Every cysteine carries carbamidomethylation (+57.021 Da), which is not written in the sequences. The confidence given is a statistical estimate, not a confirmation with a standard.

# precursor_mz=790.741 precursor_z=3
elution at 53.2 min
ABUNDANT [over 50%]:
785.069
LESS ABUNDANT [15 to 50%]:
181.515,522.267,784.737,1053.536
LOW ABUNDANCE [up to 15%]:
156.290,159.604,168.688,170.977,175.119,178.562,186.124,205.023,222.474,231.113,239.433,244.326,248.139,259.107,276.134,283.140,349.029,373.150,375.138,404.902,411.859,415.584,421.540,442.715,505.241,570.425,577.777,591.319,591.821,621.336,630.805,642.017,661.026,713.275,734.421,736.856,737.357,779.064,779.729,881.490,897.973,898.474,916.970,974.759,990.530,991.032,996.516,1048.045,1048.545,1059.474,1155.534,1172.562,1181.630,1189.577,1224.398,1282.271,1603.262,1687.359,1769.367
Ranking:
  QFDGKGTLDNIKGDFLVPSYR (near certain)
Mods: none | Formula: C107H164N28O33 | Calculated monoisotopic mass: 2369.2016 Da | Bond coverage: 11 of 20 | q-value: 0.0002 | Protein: Uncharacterized protein (CHLRE_09g396213v5, A8J0E4) | Taxon: Chlamydomonas reinhardtii | Neutral mass: 2369.201 Da | Residues whose order the peaks leave open: Q1-F2, G4-K5, G6-I11, P18-Y20
What each peak is: prec-17^3 at 785.069; y9 at 1053.536; prec-18^3 at 784.737; y4 at 522.267; y19^2 13C at 1048.545; y5 at 621.336; y16^2 13C at 898.474; y10 at 1181.630; y7 at 881.490; y18^2 13C at 991.032; y6 at 734.421; y16^2 at 897.973; y19^2 at 1048.045; y10^2 at 591.319; y8 at 996.516; b14-17^2 13C at 737.357; a2 at 248.139; y4-17 at 505.241; b10-17 at 1059.474; y18^2 at 990.530; b11 at 1189.577; b11-17 at 1172.562; b2 at 276.134; int. GK at 186.124; b14-17^2 at 736.856; b3-18 at 373.150; b2-17 at 259.107; y1 at 175.119

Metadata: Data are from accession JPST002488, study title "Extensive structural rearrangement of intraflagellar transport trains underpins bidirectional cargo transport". Organism: Chlamydomonas reinhardtii. Experimental condition: strain: CC-4422 (dhc1b-3, mt+); genotype: dhc1b-3 temperature-sensitive dynein-2 heavy chain mutant; material: cilia; treatment: 34 °C for 10 hours, in situ DSSO cross-linking; medium: Tris-acetate-phosphate (TAP); extract: DSSO cross-linked peptides, size exclusion chromatography fraction; fraction: SEC C4. Enzymatic digestion was performed using trypsin. Spectra were acquired on Orbitrap Eclipse.